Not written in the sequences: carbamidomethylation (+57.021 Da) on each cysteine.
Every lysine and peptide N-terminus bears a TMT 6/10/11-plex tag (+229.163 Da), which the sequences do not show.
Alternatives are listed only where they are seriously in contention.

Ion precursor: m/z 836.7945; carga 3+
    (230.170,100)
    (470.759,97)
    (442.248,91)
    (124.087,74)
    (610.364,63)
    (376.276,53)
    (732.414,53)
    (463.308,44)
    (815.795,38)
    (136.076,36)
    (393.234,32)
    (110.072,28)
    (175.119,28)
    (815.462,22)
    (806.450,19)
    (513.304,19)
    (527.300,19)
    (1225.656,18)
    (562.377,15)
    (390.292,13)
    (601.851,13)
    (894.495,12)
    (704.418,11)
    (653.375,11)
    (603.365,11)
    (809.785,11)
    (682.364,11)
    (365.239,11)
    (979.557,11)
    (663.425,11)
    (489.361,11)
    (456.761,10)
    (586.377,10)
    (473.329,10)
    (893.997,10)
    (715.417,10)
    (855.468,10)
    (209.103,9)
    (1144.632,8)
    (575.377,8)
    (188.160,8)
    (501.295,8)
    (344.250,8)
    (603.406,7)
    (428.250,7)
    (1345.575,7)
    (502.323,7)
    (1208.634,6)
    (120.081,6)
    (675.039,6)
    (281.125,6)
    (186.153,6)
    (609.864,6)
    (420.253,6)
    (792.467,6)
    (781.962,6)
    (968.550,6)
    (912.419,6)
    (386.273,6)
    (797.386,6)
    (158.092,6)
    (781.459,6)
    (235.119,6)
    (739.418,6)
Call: RDFKVDQEIM(+15.99)NIIQER 90%
Modifications: oxidation on M10
Chemical formula: C103[13C]8H184N28[15N]2O33S
Monoisotopic mass: 2507.3572 Da
Share of listed intensity explained: 28%
Bond coverage: 4 of 15
Source protein: NADH dehydrogenase [ubiquinone] 1 beta subcomplex subunit 10 (Ndufb10, Q9DCS9)
Organism: Mus musculus
Neutral mass: 2507.362 Da
Order taken from the database: F3-D6, Q7-E15
Identified fragments:
175.119: y1
386.273: b1
501.295: b2
610.364: b6^2
158.092: y1-17
527.300: y4-18
855.468: y7-64
968.550: y8-64
1225.656: y10-64
601.851: b6-17^2
815.462: p-64^3
120.081: Imm-F
230.170: cleaved tag
815.795: p-64^3+i

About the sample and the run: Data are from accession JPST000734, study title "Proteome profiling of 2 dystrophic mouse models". The sample derives from Mus musculus. Sample conditions: strain: C57BL/6 background; material: tibialis anterior muscle; health: mixed: healthy and Duchenne muscular dystrophy models; time: 16 weeks of age; multiplexed genotypes: wild type, mdx, mdx52 (3 mice each); fraction: IEF fraction 70. Protein digestion was performed with trypsin. Fragmentation was carried out by HCD, with Q Exactive as the instrument.